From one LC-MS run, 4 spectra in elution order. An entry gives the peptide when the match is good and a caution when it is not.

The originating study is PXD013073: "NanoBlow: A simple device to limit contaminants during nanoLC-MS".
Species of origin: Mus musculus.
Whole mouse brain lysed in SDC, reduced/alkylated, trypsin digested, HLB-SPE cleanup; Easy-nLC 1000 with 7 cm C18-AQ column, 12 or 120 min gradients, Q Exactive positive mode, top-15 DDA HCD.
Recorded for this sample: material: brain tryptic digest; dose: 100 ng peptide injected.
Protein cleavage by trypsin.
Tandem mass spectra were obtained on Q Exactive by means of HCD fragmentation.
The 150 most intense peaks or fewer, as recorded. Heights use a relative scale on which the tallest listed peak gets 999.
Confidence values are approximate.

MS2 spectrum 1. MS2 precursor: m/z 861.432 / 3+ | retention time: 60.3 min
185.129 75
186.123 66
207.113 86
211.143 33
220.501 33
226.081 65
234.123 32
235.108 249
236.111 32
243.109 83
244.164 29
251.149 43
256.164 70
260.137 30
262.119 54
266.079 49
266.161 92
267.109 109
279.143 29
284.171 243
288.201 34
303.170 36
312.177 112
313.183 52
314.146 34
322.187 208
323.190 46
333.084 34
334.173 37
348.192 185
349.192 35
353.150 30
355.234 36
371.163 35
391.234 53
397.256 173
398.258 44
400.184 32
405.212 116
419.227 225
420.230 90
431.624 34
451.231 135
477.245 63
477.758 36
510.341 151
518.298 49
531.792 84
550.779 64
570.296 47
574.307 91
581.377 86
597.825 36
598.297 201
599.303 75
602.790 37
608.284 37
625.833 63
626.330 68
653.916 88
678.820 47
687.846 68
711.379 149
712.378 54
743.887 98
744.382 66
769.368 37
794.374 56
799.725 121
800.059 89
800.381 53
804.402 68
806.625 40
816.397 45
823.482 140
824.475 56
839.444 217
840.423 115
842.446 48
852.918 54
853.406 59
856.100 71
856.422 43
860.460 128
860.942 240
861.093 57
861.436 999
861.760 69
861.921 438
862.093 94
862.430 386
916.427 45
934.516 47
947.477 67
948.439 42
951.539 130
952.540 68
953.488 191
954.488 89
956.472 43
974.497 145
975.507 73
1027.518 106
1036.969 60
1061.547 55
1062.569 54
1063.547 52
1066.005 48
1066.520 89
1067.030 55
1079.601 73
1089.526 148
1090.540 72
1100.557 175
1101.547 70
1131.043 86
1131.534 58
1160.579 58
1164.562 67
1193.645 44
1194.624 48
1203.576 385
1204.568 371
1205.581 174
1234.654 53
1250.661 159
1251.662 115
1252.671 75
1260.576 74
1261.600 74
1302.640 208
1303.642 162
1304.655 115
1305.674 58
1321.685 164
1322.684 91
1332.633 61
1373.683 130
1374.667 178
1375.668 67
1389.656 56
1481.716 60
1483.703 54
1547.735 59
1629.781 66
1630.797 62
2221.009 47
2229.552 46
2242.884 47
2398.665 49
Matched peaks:
| m/z | ion |
|---|---|
| 284.171 | y2 |
| 397.256 | y3 |
| 510.341 | y4 |
| 581.377 | y5 |
| 823.482 | y7 |
| 951.539 | y8 |
| 1079.601 | y9 |
| 1193.645 | y10 |
| 1250.661 | y11 |
| 625.833 | y11(2+) |
| 1321.685 | y12 |
| 1481.716 | y13 |
| 799.725 | y20(3+) |
| 185.129 | b2 |
| 322.187 | b3 |
| 451.231 | b4 |
| 598.297 | b5 |
| 711.379 | b6 |
| 839.444 | b7 |
| 953.488 | b8 |
| 477.245 | b8(2+) |
| 1100.557 | b9 |
| 550.779 | b9(2+) |
| 1260.576 | b10 |
| 266.161 | y2-H2O |
| 934.516 | y8-NH3 |
| 1062.569 | y9-NH3 |
| 531.792 | y9-NH3(2+) |
| 861.093 | parent(3+) |
| 243.109 | int. AGN |
| 314.146 | int. NQA |
| 323.190 | b3 13C |
| 398.258 | y3 13C |
| 599.303 | b5 13C |
| 626.330 | y11(2+) 13C |
| 712.378 | b6 13C |
| 800.059 | y20(3+) 13C |
| 952.540 | y8 13C |
| 954.488 | b8 13C |
| 1251.662 | y11 13C |
| 1252.671 | y11 13C2 |
| 1322.684 | y12 13C |
Best hit: LAHEFLQNFC[Carbamidomethyl]AGNQQNQALLHK picked at isotope +1
P(correct): 85%
Could also be: nothing close
Matched intensity: 31%
Source protein: Inositol 1,4,5-trisphosphate-gated calcium channel ITPR1 (Itpr1, P11881)
Residues the ladder does not order: L1-A2, N16-Q17, H21-K22

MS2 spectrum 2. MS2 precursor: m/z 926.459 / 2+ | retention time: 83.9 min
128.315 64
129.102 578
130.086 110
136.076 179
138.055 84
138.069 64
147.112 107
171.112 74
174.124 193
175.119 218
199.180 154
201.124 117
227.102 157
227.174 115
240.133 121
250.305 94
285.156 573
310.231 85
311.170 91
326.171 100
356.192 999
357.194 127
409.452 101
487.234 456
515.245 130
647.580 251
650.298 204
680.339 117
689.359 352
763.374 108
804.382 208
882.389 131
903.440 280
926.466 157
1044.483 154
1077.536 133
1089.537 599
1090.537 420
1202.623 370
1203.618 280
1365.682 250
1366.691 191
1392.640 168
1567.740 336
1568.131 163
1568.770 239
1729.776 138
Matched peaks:
| m/z | ion |
|---|---|
| 175.119 | y1 |
| 689.359 | y7 |
| 804.382 | y8 |
| 903.440 | y9 |
| 1089.537 | y10 |
| 1202.623 | y11 |
| 1365.682 | y12 |
| 1567.740 | y14 |
| 285.156 | b2 |
| 356.192 | b3 |
| 487.234 | b4 |
| 650.298 | b5 |
| 763.374 | b6 |
| 129.102 | a1 |
| 171.112 | int. GL |
| 136.076 | immonium Y |
| 357.194 | b3 13C |
| 1090.537 | y10 13C |
| 1203.618 | y11 13C |
| 1366.691 | y12 13C |
Best hit: [Carbamidomethyl]-VQAMYIWVDGTGEGLR
P(correct): 75%
Could also be: nothing close

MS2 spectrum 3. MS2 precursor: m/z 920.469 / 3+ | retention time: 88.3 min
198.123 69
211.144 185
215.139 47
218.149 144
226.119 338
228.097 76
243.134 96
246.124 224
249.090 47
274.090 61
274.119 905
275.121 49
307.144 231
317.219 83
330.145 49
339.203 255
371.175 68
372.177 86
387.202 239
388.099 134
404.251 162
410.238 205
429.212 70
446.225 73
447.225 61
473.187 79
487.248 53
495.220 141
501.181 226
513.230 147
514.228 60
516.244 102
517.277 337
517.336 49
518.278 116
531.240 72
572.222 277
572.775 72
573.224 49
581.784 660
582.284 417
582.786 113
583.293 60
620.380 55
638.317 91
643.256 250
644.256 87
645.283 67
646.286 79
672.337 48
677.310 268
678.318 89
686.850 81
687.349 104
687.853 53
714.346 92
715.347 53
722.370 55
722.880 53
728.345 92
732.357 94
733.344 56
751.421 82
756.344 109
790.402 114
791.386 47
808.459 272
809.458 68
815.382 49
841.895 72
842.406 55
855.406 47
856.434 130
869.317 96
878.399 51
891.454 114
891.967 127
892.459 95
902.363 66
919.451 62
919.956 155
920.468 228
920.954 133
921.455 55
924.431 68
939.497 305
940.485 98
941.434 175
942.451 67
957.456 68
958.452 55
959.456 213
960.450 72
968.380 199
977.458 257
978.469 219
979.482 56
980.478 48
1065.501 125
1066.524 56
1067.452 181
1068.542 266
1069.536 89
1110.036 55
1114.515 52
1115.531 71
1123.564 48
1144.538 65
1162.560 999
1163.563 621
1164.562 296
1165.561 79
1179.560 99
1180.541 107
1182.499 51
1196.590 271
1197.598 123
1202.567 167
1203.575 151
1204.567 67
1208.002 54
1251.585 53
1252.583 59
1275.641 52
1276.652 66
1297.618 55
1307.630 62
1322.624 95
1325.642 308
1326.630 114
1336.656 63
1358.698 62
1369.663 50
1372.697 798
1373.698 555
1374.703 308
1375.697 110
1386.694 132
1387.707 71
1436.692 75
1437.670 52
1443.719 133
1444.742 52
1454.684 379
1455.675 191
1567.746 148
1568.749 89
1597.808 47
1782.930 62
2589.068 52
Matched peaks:
| m/z | ion |
|---|---|
| 307.144 | y2 |
| 517.277 | y4 |
| 677.310 | y5 |
| 790.402 | y6 |
| 446.225 | y7(2+) |
| 1065.501 | y9 |
| 1162.560 | y10 |
| 581.784 | y10(2+) |
| 1275.641 | y11 |
| 1372.697 | y12 |
| 686.850 | y12(2+) |
| 722.370 | y13(2+) |
| 531.240 | b6 |
| 977.458 | b10 |
| 1202.567 | b12 |
| 1386.694 | b14 |
| 1144.538 | y10-H2O |
| 572.775 | y10-H2O(2+) |
| 228.097 | b3-H2O |
| 513.230 | b6-H2O |
| 1369.663 | b14-NH3 |
| 1358.698 | a14 |
| 339.203 | int. PQI |
| 371.175 | int. LC[Carbamidomethyl]P |
| 410.238 | int. PQIA |
| 447.225 | int. PYSV |
| 620.380 | int. PQIAPL |
| 646.286 | int. PSSTLC[Carbamidomethyl] |
| 672.337 | int. PYSVPQ |
| 518.278 | y4 13C |
| 582.284 | y10(2+) 13C |
| 582.786 | y10(2+) 13C2 |
| 583.293 | y10(2+) 13C3 |
| 678.318 | y5 13C |
| 687.349 | y12(2+) 13C |
| 687.853 | y12(2+) 13C2 |
| 978.469 | b10 13C |
| 1163.563 | y10 13C |
| 1164.562 | y10 13C2 |
| 1165.561 | y10 13C3 |
| 1203.575 | b12 13C |
| 1276.652 | y11 13C |
| 1373.698 | y12 13C |
| 1374.703 | y12 13C2 |
| 1375.697 | y12 13C3 |
| 1387.707 | b14 13C |
Best hit: GSTPTSPYSVPQIAPLPSSTLC[Carbamidomethyl]PIC[Carbamidomethyl]K picked at isotope +1
P(correct): 90%
Could also be: nothing close
Matched intensity: 43%
Source protein: Protein bassoon (Bsn, O88737)
Residues the ladder does not order: G1-S6, P7-V10, P11-Q12, P23-I24, C25-K26

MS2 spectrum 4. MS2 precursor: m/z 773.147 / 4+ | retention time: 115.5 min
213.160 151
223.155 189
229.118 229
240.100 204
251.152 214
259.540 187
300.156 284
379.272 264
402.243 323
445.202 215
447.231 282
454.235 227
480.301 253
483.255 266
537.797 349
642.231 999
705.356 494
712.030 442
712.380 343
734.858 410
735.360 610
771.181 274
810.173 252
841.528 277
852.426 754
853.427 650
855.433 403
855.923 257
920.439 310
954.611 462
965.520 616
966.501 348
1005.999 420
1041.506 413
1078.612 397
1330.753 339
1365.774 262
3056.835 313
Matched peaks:
| m/z | ion |
|---|---|
| 447.231 | y4 |
| 1041.506 | y9 |
| 734.858 | y13(2+) |
| 855.433 | y15(2+) |
| 1005.999 | y18(2+) |
| 251.152 | b2 |
| 705.356 | b6 |
| 852.426 | b7 |
| 965.520 | b8 |
| 483.255 | b8(2+) |
| 1078.612 | b9 |
| 966.501 | b17-NH3(2+) |
| 223.155 | a2 |
| 735.360 | y13(2+) 13C |
| 853.427 | b7 13C |
Best hit: HIPDEIFLLTAEQIAQEVSEQHLSQGR picked at isotope +1
P(correct): 80%
Could also be: HIPDEIFLLTAEQ[Deamidated]IAQEVSEQHLSQGR (10%)
Source protein: NADP-dependent malic enzyme, mitochondrial (Me3, Q8BMF3)